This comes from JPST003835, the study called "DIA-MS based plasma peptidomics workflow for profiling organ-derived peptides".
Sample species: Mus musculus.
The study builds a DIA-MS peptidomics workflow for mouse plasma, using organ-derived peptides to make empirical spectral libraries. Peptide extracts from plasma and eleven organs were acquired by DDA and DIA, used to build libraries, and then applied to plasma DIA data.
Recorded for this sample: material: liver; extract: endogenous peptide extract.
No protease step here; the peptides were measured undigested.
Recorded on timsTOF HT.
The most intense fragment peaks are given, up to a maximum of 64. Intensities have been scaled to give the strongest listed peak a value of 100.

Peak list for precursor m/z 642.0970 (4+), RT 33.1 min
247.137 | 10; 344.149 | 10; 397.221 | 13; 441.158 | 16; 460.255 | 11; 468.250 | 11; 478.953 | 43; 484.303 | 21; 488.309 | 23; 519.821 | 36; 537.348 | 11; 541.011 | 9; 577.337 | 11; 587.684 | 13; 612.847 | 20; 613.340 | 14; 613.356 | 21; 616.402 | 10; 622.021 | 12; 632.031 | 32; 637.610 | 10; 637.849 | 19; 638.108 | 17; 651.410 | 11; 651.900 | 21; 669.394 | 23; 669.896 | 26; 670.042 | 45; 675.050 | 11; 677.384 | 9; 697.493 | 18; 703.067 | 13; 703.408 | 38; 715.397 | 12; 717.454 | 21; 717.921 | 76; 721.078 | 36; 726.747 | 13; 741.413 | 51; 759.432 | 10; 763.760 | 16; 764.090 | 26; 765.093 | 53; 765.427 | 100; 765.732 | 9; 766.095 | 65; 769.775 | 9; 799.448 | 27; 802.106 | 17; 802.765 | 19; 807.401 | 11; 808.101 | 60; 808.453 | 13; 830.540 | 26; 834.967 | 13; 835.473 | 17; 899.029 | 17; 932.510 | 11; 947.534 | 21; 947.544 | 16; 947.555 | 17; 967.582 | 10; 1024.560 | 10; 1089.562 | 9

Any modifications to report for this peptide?
Yes - acetylation on the N-terminus.

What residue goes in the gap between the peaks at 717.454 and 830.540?
gap=113.086; residue=leucine or isoleucine (L/I); residue mass=113.084

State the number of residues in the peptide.
23 residues long.

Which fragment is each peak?
* 488.309 = y4
* 616.402 = y5
* 717.454 = y6
* 830.540 = y7
* 967.582 = y8
* 484.303 = y8²⁺
* 519.821 = y9²⁺
* 577.337 = y10²⁺
* 612.847 = y11²⁺
* 669.394 = y12²⁺
* 717.921 = y13²⁺
* 478.953 = y13³⁺
* 799.448 = y14²⁺
* 834.967 = y15²⁺
* 899.029 = y16²⁺
* 947.544 = y17²⁺
* 632.031 = y17³⁺
* 670.042 = y18³⁺
* 703.067 = y19³⁺
* 741.413 = y20³⁺
* 765.093 = y21³⁺
* 808.101 = y22³⁺
* 344.149 = b3
* 441.158 = b4-H2O
* 637.849 = parent-NH3⁴⁺
* 460.255 = int(PKAY)
* 669.896 = y12²⁺ isotope
* 765.427 = y21³⁺ isotope
* 835.473 = y15²⁺ isotope

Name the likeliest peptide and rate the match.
{"[Acetyl]-TEADVNPKAYPLADAHLTKKLLD": 0.99}

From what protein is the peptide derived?
NHP2-like protein 1 (Snu13, Q9D0T1), residues 2 to 24.